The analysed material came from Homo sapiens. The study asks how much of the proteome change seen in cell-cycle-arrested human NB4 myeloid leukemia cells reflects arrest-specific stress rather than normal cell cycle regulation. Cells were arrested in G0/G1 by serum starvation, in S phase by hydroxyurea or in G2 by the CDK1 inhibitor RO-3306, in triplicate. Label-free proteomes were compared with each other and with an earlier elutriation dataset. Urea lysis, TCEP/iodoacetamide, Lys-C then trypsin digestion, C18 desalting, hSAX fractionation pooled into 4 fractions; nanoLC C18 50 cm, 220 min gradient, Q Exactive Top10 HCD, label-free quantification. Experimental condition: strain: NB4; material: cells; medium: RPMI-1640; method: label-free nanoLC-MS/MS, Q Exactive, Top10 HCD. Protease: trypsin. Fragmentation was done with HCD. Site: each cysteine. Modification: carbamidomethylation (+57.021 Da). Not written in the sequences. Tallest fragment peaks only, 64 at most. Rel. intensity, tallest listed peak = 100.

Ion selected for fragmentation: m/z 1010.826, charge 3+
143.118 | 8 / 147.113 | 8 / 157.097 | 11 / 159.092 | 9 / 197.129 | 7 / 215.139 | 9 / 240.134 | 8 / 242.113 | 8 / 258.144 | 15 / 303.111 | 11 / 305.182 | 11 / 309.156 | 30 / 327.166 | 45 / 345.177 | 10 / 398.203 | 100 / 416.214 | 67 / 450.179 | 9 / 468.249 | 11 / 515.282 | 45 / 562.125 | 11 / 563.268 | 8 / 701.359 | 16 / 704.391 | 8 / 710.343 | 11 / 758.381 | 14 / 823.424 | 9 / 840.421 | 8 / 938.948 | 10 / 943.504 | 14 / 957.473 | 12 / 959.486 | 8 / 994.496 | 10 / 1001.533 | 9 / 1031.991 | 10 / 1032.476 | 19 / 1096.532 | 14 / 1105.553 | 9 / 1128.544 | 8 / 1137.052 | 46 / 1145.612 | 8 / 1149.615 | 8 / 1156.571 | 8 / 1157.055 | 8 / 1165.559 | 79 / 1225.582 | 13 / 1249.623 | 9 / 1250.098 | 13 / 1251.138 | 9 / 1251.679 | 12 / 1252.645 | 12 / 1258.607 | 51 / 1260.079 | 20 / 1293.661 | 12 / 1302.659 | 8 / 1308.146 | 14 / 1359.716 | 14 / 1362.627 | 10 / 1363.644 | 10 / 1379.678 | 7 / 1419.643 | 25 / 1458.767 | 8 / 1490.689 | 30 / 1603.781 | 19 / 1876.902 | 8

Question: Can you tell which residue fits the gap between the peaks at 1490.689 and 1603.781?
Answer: The gap is 113.092, which matches leucine or isoleucine (L/I), residue mass 113.084.

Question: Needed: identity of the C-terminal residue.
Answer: K = lysine.

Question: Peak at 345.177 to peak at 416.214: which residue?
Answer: They sit 71.037 apart, and that matches alanine (A) (residue mass 71.037).

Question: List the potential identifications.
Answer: (+43.01)-ITSAVWGPLGECIIAGHESGELNQYSAK
Probability: 99%

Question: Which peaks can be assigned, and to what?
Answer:
398.203 → b4-H2O
1165.559 → y22++
416.214 → b4
1258.607 → y23++
1137.052 → y21++
515.282 → b5
327.166 → b3-H2O
1490.689 → y14
1419.643 → y13
1603.781 → y15
701.359 → b6
258.144 → b2
1308.146 → y24++
1096.532 → y10
758.381 → b7
1250.098 → y23-NH3++
1225.582 → y11
710.343 → y6
157.097 → b1
305.182 → y3
468.249 → y4
1363.644 → b25++
938.948 → y17++
1031.991 → y19++
345.177 → b3
1362.627 → y12
159.092 → immonium W
823.424 → y7
1156.571 → y22-H2O++
1876.902 → y17
147.113 → y1
1128.544 → y21-NH3++
1157.055 → y22-NH3++
240.134 → b2-H2O